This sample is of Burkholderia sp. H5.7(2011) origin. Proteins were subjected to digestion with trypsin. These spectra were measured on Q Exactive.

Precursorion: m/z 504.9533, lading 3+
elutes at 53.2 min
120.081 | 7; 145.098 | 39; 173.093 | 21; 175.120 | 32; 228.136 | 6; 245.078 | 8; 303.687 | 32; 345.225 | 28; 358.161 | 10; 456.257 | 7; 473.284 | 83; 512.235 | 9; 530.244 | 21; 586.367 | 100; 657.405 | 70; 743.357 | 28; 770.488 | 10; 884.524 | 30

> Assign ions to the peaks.
175.120 y1, 345.225 y3, 473.284 y4, 586.367 y5, 657.405 y6, 770.488 y7, 884.524 y8, 173.093 b2, 530.244 b5, 743.357 b7, 456.257 y4-NH3, 512.235 b5-H2O, 145.098 a2, 228.136 internal NL, 245.078 internal ED, 358.161 internal EDL

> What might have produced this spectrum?
TAEDLVNLAIQAVR (confident)